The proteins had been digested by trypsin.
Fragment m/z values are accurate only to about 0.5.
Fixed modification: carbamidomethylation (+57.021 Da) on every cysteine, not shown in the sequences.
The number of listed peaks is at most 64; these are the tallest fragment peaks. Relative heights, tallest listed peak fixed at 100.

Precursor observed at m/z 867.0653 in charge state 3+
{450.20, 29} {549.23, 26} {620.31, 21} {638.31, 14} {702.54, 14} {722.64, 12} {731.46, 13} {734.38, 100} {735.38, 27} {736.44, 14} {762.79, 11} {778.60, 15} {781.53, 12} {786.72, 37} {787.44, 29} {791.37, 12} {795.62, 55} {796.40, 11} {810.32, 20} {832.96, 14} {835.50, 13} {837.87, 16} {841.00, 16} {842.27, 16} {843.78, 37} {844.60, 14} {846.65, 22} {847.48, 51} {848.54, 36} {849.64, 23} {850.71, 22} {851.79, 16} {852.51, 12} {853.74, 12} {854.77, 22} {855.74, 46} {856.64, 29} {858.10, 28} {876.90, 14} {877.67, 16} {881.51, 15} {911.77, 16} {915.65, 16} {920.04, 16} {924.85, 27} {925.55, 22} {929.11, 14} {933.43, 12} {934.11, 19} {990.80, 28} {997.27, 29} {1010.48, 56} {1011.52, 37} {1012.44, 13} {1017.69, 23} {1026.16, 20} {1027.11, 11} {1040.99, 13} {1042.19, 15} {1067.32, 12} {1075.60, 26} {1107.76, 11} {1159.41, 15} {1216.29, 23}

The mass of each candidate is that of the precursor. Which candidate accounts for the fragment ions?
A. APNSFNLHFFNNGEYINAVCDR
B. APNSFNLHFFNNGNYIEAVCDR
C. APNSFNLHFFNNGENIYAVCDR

Option A, APNSFNLHFFNNGEYINAVCDR. The number of matched b and y ions is 18 for A, 14 for B and 15 for C.

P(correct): 99%
Fragment matches:
  450.20 y3
  549.23 y4
  620.31 y5
  702.54 b12++
  734.38 y6
  735.38 y6 M+1
  795.62 b14++
  843.78 y21+++
  847.48 y7
  848.54 y7 M+1
  876.90 b15++
  881.51 b8
  933.43 b16++
  1010.48 y8
  1011.52 y8 M+1
  1026.16 b18++
  1042.19 y17++
  1075.60 b19++
  1216.29 y20++